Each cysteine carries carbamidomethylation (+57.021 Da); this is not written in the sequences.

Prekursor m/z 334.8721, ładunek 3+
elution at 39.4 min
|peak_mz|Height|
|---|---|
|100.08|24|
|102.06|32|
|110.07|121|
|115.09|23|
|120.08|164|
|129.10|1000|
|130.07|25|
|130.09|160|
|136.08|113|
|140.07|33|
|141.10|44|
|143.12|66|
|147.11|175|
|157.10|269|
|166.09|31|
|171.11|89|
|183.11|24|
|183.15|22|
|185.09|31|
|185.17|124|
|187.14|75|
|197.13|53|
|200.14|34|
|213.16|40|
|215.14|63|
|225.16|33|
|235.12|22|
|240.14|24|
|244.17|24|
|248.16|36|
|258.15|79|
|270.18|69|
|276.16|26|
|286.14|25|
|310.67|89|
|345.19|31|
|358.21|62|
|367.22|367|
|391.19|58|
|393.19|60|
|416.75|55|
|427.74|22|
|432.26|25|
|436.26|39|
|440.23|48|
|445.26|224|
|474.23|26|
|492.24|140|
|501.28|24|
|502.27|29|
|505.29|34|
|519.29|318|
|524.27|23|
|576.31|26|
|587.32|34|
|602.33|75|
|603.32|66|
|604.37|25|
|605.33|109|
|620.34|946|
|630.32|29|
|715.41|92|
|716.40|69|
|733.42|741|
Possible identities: {"LGVLTSREK": "99%"}
Modifications: none; Error: +7.5 ppm; Source protein: DDB1- and CUL4-associated factor 13 (DCAF13, Q9NV06); Protein positions: 360-368; Taxon: Homo sapiens; Precursor neutral mass: 1001.594 Da; Order taken from the database: none
Peak assignments:
* 102.06 = immonium E
* 129.10 = y1-18
* 130.09 = y1-17
* 143.12 = a2
* 147.11 = y1
* 157.10 = GV internal
* 171.11 = b2
* 185.17 = VL-28 internal
* 187.14 = LT-28 internal
* 197.13 = LT-18 internal
* 213.16 = VL internal
* 215.14 = LT internal
* 258.15 = y2-18
* 270.18 = b3
* 276.16 = y2
* 310.67 = y5^2+
* 345.19 = TSR internal
* 358.21 = y6-18^2+
* 367.22 = y6^2+
* 416.75 = y7^2+
* 432.26 = y3
* 436.26 = y8-18^2+
* 445.26 = y8^2+
* 474.23 = TSRE internal
* 501.28 = y4-18
* 519.29 = y4
* 602.33 = y5-18
* 603.32 = y5-17
* 620.34 = y5
* 715.41 = y6-18
* 716.40 = y6-17
* 733.42 = y6

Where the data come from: The sample originates from Homo sapiens. The sample: method: Q Exactive, LC-MS/MS. Digestion enzyme: trypsin. Which fragmentation method? HCD.